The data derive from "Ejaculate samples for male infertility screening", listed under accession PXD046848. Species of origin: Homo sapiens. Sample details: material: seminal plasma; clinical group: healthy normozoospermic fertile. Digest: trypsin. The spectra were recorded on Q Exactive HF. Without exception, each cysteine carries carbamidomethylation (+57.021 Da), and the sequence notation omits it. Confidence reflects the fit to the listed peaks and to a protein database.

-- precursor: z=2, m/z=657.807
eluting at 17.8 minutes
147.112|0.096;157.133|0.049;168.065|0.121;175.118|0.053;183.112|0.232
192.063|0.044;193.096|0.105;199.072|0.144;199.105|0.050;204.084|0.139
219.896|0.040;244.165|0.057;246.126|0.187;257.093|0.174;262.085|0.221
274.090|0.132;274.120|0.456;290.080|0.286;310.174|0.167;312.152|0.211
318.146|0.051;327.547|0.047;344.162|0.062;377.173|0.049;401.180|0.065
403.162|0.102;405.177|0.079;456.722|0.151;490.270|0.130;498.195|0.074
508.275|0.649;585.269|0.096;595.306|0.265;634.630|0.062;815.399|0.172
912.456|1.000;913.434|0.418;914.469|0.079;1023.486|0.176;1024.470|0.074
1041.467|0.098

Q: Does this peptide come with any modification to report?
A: No, none.

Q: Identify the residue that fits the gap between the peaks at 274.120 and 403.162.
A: For a gap of 129.042, the match is glutamate (E), with residue mass 129.043.

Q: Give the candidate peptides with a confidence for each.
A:
* ICEPGYSPTYK, almost certain

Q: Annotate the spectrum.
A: 147.112 is y1, 310.174 is y2, 508.275 is y4, 595.306 is y5, 815.399 is y7, 456.722 is y8²⁺, 274.120 is b2, 403.162 is b3, 490.270 is y4-H2O, 1023.486 is y9-H2O, 1024.470 is y9-NH3, 246.126 is a2, 199.105 is internal PT, 262.085 is internal CE-CO, 290.080 is internal CE, 318.146 is internal PGY, 405.177 is internal PGYS

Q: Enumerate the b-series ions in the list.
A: b2 and b3.

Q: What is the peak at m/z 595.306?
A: m/z 595.306 = y5; the last 5 residues (SPTYK), charge 1+.

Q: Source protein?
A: Cathepsin B (CTSB, P07858), residues 210 to 220.

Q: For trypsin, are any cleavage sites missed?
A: Zero missed sites.